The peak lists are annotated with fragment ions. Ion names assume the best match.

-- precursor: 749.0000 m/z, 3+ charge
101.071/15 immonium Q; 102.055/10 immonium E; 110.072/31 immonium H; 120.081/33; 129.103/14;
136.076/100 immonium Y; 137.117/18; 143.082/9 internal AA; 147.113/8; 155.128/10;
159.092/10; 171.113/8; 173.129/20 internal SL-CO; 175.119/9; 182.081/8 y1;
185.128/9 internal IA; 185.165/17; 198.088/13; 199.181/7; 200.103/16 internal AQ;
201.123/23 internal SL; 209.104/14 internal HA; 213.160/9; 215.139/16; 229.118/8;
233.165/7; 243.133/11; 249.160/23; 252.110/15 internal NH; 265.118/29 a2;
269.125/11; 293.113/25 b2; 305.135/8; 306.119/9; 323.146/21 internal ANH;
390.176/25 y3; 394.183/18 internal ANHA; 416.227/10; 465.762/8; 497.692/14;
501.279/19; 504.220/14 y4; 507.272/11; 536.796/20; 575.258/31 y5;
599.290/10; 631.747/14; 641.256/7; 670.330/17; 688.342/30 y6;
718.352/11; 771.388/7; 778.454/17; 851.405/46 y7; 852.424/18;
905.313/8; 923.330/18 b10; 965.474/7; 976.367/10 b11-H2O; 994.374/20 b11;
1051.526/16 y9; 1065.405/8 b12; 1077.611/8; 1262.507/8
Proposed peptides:
* YEGSGEDGGAAAQSLYIANHAY picked at isotope +1	0.90
Molecular formula: C97H138N26O36
Share of listed intensity explained: 56%
Bonds covered: 11 of 21
From protein: Fructose-bisphosphate aldolase C (ALDOC, P09972)
Protein's organism: Homo sapiens
Measured neutral mass: 2243.978 Da (M+1 peak)
Residues whose order the peaks leave open: Y1-E2, G3-A10, S14-L15, H20-A21

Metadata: The sample analysed here came from Homo sapiens. The sample: material: formalin-fixed paraffin-embedded tumor tissue; clinical group: diffuse large B-cell lymphoma; mixed: patient tumor and super-SILAC cell line standard; extract: tryptic peptides, strong anion exchange fractionation. Precursors were fragmented using HCD.